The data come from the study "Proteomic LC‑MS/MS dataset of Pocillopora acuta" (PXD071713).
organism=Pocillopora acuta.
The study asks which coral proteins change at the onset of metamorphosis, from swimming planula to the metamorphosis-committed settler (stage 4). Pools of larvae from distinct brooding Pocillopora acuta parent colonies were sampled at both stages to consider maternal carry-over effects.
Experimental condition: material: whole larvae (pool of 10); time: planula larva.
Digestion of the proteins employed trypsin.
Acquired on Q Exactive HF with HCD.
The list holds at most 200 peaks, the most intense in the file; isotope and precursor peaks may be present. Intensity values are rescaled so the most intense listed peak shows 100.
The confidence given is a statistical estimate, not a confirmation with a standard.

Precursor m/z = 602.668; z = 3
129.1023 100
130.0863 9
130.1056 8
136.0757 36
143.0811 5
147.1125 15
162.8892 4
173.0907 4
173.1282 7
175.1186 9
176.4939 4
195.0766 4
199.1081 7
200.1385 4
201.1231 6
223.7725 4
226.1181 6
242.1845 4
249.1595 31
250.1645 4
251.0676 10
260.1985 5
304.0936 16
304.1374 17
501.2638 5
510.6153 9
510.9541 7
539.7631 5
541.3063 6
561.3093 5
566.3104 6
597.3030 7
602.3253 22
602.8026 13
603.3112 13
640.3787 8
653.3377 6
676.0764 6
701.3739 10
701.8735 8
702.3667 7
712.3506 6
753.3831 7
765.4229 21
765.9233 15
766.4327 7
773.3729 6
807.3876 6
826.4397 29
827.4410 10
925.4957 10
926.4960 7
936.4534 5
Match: YIKANYKVGEVGSHLK
Conf.: very high
Modifications: none
Calculated mass: 1804.9836 Da
Fragment ions:
| m/z | ion |
|---|---|
| 147.11 | y1 |
| 260.20 | y2 |
| 541.31 | y5 |
| 640.38 | y6 |
| 826.44 | y8 |
| 925.50 | y9 |
| 701.37 | y13++ |
| 765.42 | y14++ |
| 510.62 | y14+++ |
| 753.38 | b6 |
| 129.10 | y1-H2O |
| 130.09 | y1-NH3 |
| 242.18 | y2-H2O |
| 653.34 | b12-NH3++ |
| 249.16 | a2 |
| 200.14 | int(KA) |
| 136.08 | imm. Y |
| 130.11 | y1-H2O isotope |
| 250.16 | a2 isotope |
| 510.95 | y14+++ isotope |
| 701.87 | y13++ isotope |
| 765.92 | y14++ isotope |
| 827.44 | y8 isotope |
| 926.50 | y9 isotope |